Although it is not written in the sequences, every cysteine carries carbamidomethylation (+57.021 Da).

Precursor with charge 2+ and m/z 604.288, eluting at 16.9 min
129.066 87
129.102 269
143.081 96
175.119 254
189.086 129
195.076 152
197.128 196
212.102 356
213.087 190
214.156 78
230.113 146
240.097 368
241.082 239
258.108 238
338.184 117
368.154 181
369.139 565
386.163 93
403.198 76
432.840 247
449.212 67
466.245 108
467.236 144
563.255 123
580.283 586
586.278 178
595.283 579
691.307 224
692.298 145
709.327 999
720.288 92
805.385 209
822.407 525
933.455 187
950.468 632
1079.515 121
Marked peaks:
| m/z | ion |
|---|---|
| 175.119 | y1 |
| 338.184 | y2 |
| 466.245 | y3 |
| 580.283 | y4 |
| 709.327 | y5 |
| 822.407 | y6 |
| 950.468 | y7 |
| 1079.515 | y8 |
| 258.108 | b2 |
| 386.163 | b3 |
| 449.212 | y3-NH3 |
| 563.255 | y4-NH3 |
| 691.307 | y5-H2O |
| 692.298 | y5-NH3 |
| 805.385 | y6-NH3 |
| 403.198 | y6-NH3^2 |
| 933.455 | y7-NH3 |
| 240.097 | b2-H2O |
| 241.082 | b2-NH3 |
| 368.154 | b3-H2O |
| 369.139 | b3-NH3 |
| 230.113 | a2 |
| 595.283 | precursor-H2O^2 |
Peptide candidates:
1) QEQIENQYR, probability 99%
PTMs: none
Chemical formula: C50H78N16O19
Theoretical neutral mass: 1206.5629 Da
Explained intensity: 75%
Bond coverage: 8 of 8
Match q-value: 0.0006
Precursor neutral mass: 1206.561 Da
Order not shown by the fragments: none

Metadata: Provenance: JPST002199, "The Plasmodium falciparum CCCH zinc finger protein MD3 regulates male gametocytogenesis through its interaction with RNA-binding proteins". Experimental condition: organism: Plasmodium falciparum. The sample was digested using trypsin. Ions fragmented via HCD.